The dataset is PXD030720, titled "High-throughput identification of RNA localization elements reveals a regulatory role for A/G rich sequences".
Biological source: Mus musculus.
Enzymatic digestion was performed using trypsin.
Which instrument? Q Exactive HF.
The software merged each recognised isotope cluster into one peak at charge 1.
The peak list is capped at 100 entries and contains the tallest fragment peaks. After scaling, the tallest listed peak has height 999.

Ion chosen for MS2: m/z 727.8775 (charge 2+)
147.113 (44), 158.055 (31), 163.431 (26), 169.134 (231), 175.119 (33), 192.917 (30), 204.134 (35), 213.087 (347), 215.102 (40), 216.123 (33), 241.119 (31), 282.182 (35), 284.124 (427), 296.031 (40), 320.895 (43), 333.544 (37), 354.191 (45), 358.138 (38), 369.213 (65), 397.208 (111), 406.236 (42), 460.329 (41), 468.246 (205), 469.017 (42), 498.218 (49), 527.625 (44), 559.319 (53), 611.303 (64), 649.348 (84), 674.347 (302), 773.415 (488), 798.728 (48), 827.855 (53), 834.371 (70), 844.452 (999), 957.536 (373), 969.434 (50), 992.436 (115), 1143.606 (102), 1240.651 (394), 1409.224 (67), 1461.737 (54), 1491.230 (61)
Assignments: 147.113 -> y1 +K, 204.134 -> y2 +G, 559.319 -> y5 +QNL, 674.347 -> y6 +D, 773.415 -> y7 +V, 844.452 -> y8 +A, 957.536 -> y9 +L, 1143.606 -> y11 +DA, 1240.651 -> y12 +P, 215.102 -> b2 +VD, 498.218 -> b5 +PDA, 611.303 -> b6 +L, 213.087 -> internal-DP, 284.124 -> internal-PDA, 358.138 -> internal-DQN, 397.208 -> internal-PDAL, 468.246 -> internal-PDALA
Shortlist:
- VDPDALAVDQNLGK (0.99)
PTMs: none | Theoretical neutral mass: 1453.7413 Da | Mass error: -0.6 ppm | Bond coverage: 9 of 13 | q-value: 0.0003 | From protein: Microtubule-associated protein 1B (Map1b, P14873) | Order taken from the database: V1-D2, D4-A5, Q10-L12